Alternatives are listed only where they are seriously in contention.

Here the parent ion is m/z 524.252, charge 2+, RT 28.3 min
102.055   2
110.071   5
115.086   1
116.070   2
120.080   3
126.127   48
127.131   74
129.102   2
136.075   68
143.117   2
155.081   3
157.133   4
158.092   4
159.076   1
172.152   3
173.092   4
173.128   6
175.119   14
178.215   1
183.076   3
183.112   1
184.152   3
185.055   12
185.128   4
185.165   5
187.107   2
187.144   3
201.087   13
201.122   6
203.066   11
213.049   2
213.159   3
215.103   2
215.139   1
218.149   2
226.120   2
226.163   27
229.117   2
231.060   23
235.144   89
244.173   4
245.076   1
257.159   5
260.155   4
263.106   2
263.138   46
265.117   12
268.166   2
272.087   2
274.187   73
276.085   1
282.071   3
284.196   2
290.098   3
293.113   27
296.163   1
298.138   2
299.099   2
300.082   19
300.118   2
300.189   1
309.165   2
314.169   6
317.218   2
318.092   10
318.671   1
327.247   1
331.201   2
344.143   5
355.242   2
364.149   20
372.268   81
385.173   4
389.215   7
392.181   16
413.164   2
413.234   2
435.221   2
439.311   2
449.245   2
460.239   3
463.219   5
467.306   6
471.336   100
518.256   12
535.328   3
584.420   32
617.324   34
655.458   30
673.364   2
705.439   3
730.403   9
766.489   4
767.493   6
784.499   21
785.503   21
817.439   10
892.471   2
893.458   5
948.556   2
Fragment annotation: 175.119 (y1 +R) | 274.187 (y2 +V) | 389.215 (y3 +D) | 518.256 (y4 +E) | 617.324 (y5 +V) | 309.165 (y5 2+) | 730.403 (y6 +L) | 817.439 (y7 +S) | 231.060 (b2 +DD) | 318.092 (b3 +S) | 158.092 (y1-NH3) | 257.159 (y2-NH3) | 213.049 (b2-H2O) | 300.082 (b3-H2O) | 413.164 (b4-H2O) | 203.066 (a2) | 290.098 (a3) | 300.189 (SLV internal) | 344.143 (VED internal) | 102.055 (imm(E))
First choice: DDSLVEDVR (0.99)
Chemical formula: C42H70N12O19 | Monoisotopic mass: 1046.4880 Da | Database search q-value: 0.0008 | Protein: 6-phosphogluconate dehydrogenase, decarboxylating (gndA, A0AA45R321)

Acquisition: Sample species: Actinosynnema pretiosum. The sample: strain: ATCC 31280; material: mycelium cell lysate; genotype: wild type; extract: photoaffinity probe pull-down, streptavidin enrichment; tmt mix: dead-YNE control probe (126) and QG-YNE AP-3 probe (127). The digest was prepared with trypsin. Note that the data were acquired on Orbitrap Fusion Lumos with HCD fragmentation.